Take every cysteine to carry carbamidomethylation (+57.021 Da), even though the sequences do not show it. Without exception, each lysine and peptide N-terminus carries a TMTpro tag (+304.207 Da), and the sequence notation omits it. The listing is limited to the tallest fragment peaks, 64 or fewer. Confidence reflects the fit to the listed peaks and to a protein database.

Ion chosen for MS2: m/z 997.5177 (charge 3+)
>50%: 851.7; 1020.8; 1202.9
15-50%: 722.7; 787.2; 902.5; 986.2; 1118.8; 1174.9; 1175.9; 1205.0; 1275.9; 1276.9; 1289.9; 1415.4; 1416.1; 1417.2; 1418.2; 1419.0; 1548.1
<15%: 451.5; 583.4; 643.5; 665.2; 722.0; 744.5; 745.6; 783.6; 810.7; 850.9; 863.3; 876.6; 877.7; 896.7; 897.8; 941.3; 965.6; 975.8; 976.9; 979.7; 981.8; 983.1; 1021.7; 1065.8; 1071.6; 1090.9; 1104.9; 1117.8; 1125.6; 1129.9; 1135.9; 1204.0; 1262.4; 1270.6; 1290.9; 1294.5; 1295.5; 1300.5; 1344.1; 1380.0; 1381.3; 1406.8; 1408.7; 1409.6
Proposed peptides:
* YDTVLKDEEPGDGLYGWTAPR (0.99)
Molecular formula: C123[13C]14H206N28[15N]4O42
Calculated mass: 2989.5318 Da
Precursor mass error: -0.2 ppm
Matched intensity: 40%
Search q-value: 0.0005
Protein match: G patch domain-containing protein 1 (GPATCH1, Q9BRR8)
Residues: 307-327
Protein's organism: Homo sapiens
Labelled peaks:
m/z 850.9: y7
m/z 1020.8: y9
m/z 1135.9: y10
m/z 1289.9: y12
m/z 1548.1: y14
m/z 1104.9: y17++
m/z 1205.0: y19++
m/z 1262.4: y20++
m/z 583.4: b2
m/z 783.6: b4
m/z 896.7: b5
m/z 665.2: b6++
m/z 722.7: b7++
m/z 787.2: b8++
m/z 851.7: b9++
m/z 986.2: b12++
m/z 1117.8: y10-H2O
m/z 1416.1: a7
m/z 1021.7: y9 isotope
m/z 1290.9: y12 isotope

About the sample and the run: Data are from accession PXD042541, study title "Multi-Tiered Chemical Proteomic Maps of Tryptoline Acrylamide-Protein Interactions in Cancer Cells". Species of origin: Homo sapiens. Sample details: strain: Ramos; material: cells. The protein sample was treated with trypsin for digestion. How were the ions fragmented? By CID. The fragment scans are low resolution (about ±0.5 m/z).